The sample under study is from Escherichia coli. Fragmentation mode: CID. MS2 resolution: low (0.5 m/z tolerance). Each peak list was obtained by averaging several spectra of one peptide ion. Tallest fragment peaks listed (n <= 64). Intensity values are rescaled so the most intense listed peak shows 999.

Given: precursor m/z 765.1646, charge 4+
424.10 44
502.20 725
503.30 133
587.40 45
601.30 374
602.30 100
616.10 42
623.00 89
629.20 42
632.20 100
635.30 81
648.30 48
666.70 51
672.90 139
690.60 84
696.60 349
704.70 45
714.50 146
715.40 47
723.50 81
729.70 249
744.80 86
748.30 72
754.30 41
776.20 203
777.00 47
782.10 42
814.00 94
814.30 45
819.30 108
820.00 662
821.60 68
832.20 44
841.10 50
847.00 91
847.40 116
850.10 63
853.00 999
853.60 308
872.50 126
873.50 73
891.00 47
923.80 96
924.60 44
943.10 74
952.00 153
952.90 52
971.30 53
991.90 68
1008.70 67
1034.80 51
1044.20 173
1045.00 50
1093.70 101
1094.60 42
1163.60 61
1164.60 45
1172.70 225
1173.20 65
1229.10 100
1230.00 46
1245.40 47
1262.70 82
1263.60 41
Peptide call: QAGIALAGGHSIDAPEPIFGLAVTGIVPTER
Certainty: 90%
Modified residues: none
Elemental formula: C137H221N37O42
Theoretical neutral mass: 3056.6295 Da
Share of listed intensity explained: 36%
From protein: Selenide, water dikinase (selD, P16456)
Residues: 131-161
Taxon: Escherichia coli
Residues whose order the peaks leave open: Q1-A14, P15-E16, P17-F19, T24-G25, P28-R31
Explained peaks:
424.10 44 unassigned
502.20 725 y(4)+
503.30 133 y(4)+ isotope
587.40 45 unassigned
601.30 374 y(5)+
602.30 100 y(5)+ isotope
616.10 42 unassigned
623.00 89 unassigned
629.20 42 unassigned
632.20 100 b(14)++
635.30 81 unassigned
648.30 48 unassigned
666.70 51 unassigned
672.90 139 unassigned
690.60 84 unassigned
696.60 349 unassigned
704.70 45 unassigned
714.50 146 y(6)+
715.40 47 y(6)+ isotope
723.50 81 unassigned
729.70 249 unassigned
744.80 86 b(16)++
748.30 72 unassigned
754.30 41 unassigned
776.20 203 unassigned
777.00 47 unassigned
782.10 42 unassigned
814.00 94 unassigned
814.30 45 unassigned
819.30 108 unassigned
820.00 662 unassigned
821.60 68 unassigned
832.20 44 unassigned
841.10 50 unassigned
847.00 91 unassigned
847.40 116 unassigned
850.10 63 unassigned
853.00 999 unassigned
853.60 308 unassigned
872.50 126 y(8)+
873.50 73 y(8)+ isotope
891.00 47 unassigned
923.80 96 b(19)++
924.60 44 unassigned
943.10 74 unassigned
952.00 153 b(20)++
952.90 52 unassigned
971.30 53 unassigned
991.90 68 unassigned
1008.70 67 b(21)++
1034.80 51 unassigned
1044.20 173 b(22)++
1045.00 50 unassigned
1093.70 101 b(23)++
1094.60 42 unassigned
1163.60 61 unassigned
1164.60 45 unassigned
1172.70 225 b(25)++
1173.20 65 unassigned
1229.10 100 b(26)++
1230.00 46 unassigned
1245.40 47 unassigned
1262.70 82 b(14)+
1263.60 41 b(14)+ isotope